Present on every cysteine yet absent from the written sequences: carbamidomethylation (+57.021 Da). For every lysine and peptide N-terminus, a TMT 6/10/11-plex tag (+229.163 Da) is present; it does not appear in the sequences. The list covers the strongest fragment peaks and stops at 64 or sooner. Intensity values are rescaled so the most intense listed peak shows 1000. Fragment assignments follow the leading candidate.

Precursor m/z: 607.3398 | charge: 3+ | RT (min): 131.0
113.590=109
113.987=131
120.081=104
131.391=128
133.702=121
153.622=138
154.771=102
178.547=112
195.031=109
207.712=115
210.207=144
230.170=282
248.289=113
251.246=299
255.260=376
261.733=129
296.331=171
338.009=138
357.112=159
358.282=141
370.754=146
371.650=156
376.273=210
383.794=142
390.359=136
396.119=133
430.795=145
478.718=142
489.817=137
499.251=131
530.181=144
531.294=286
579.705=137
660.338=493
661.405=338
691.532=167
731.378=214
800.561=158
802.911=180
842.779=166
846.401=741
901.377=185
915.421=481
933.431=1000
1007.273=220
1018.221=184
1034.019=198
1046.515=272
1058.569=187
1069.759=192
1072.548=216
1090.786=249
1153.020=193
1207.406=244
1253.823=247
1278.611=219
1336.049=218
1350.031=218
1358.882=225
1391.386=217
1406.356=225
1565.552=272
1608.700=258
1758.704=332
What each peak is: 376.27 y1 +K | 661.41 y4 +EGV | 531.29 b3 +TAE | 660.34 b4 +E | 731.38 b5 +A | 846.40 b6 +D | 933.43 b7 +S | 1046.52 b8 +L | 915.42 b7-H2O | 230.17 intact tag
Assignment: TAEEADSLLEGVK, probability 0.99
Theoretical neutral mass: 1818.9981 Da
Error: -0.3 ppm
Share of listed intensity explained: 31%
Backbone bonds with an ion: 8 of 12
Protein match: Enolase-phosphatase E1 (MGAL_10B007810, A0A8B6D901)
Residues: 7-19
Protein's organism: Mytilus galloprovincialis
Precursor neutral mass: 1818.998 Da

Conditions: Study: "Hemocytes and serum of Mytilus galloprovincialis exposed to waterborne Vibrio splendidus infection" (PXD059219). Sample origin: Mytilus galloprovincialis. Proteins were digested with trypsin. Data acquired on LTQ Orbitrap Elite.